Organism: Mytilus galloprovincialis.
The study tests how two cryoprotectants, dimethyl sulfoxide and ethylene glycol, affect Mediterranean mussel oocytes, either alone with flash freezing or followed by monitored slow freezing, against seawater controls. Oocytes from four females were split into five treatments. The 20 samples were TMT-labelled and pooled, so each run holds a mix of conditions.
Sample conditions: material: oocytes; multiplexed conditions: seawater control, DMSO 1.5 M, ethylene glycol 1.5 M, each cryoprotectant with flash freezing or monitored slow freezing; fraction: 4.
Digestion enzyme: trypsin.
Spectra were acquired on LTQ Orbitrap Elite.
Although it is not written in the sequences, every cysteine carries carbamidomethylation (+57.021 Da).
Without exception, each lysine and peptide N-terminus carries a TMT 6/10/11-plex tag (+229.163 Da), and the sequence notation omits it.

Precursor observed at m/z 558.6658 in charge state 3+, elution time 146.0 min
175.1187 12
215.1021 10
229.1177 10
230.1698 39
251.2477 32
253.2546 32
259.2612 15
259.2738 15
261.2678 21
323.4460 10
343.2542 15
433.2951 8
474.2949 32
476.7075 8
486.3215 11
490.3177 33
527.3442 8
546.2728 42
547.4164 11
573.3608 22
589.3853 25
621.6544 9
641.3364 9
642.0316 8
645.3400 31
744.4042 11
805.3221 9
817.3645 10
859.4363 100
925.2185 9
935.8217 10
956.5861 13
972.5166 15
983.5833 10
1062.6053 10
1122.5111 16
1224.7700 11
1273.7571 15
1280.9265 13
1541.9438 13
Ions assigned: y2 at 433.30, y3 at 490.32, y4 at 589.39, b3 at 546.27, b4 at 645.34, b5 at 744.40, b6 at 859.44, b7 at 972.52, intact tag at 230.17
Best candidate: NSDVVDILVGGK
Confidence: 99%
Modified residues: only the fixed ones
Calculated mass: 1672.9765 Da
Precursor error: -0.6 ppm
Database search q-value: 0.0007
Source protein: CSMD (MGAL_10B076815, A0A8B6GEX6)
Location: 218-229
Taxon: Mytilus galloprovincialis
Precursor neutral mass: 1672.976 Da
Order not fixed by the main ion series: N1-D3, G11-K12